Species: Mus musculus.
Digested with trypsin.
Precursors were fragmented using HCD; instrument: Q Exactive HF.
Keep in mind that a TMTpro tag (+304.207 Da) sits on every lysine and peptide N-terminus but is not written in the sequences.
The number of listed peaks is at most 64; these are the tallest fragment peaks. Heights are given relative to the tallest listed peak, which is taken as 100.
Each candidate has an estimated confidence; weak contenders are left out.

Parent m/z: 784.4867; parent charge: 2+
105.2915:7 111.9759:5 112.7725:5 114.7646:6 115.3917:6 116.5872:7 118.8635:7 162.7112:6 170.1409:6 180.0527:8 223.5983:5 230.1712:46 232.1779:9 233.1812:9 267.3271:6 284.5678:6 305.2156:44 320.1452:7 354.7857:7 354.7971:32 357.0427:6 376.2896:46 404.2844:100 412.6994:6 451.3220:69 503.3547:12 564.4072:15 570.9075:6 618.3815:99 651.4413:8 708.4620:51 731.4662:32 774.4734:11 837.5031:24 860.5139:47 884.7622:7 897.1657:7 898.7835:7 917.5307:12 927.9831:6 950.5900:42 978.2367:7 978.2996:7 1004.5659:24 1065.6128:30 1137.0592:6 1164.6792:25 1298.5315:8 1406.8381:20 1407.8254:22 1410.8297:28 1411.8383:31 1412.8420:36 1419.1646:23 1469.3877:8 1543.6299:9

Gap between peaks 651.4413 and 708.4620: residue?
Subtraction gives 57.0207, which matches the residue mass of glycine (G) (57.0215).

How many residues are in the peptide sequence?
It has 9 residues.

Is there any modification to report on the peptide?
None to report.

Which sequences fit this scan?
VVDLEGSLK [very strong]

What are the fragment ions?
404.2844 [b1+], 618.3815 [b3+], 451.3220 [y1+], 708.4620 [y4+], 860.5139 [b5+], 376.2896 [a1+], 305.2156 [whole tag], 950.5900 [y6+], 731.4662 [b4+], 1065.6128 [y7+], 1164.6792 [y8+], 837.5031 [y5+], 1004.5659 [b7+], 564.4072 [y2+], 917.5307 [b6+], 503.3547 [b2+], 651.4413 [y3+]